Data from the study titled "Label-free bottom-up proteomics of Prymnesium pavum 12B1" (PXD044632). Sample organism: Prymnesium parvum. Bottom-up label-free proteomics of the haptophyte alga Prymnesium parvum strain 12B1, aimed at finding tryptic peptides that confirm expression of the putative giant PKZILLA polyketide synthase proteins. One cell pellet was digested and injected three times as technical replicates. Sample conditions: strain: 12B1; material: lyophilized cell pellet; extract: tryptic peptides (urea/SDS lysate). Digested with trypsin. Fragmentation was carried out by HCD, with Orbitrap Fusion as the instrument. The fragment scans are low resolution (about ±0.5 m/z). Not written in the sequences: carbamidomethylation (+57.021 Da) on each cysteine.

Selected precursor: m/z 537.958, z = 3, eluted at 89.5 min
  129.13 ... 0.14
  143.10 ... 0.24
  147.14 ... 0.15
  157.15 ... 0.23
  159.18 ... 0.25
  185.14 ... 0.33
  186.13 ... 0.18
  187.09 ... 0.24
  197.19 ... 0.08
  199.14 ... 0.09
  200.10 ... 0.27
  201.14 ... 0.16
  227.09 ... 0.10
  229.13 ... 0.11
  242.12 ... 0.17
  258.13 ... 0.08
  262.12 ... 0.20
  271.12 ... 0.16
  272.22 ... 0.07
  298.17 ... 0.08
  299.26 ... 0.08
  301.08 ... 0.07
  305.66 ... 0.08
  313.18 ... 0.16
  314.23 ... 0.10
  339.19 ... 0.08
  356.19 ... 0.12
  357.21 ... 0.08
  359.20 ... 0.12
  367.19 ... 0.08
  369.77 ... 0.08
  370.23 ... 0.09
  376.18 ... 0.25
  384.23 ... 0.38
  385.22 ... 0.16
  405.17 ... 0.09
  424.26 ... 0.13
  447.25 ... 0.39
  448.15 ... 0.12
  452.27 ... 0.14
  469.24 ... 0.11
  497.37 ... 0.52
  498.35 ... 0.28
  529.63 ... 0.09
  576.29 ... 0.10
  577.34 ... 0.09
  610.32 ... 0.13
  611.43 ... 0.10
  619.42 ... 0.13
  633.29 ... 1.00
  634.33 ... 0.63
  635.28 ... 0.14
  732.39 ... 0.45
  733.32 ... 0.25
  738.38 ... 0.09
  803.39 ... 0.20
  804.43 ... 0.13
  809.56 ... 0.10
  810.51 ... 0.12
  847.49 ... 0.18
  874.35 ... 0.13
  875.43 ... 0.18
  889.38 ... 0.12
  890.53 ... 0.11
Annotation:
- y1-H2O, 129.13
- y1, 147.14
- a2, 157.15
- b2, 185.14
- y2, 262.12
- b6++, 305.66
- y3-NH3, 359.20
- b7++, 369.77
- y3, 376.18
- b4, 384.23
- b8++, 405.17
- y4, 447.25
- y4 13C, 448.15
- b5, 497.37
- y5, 576.29
- y6, 633.29
- y7, 732.39
- y7 13C, 733.32
- b7, 738.38
- y8, 803.39
- y8 13C, 804.43
- b8, 809.56
- y9, 874.35
ID: LAAQILQAAVGEANDK - very strong, 98%
Elemental formula: C69H118N20O24; Theoretical neutral mass: 1610.8628 Da; Share of listed intensity explained: 48%; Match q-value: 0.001; Protein's organism: Prymnesium parvum; Order not shown by the fragments: L1-A2, A3-Q4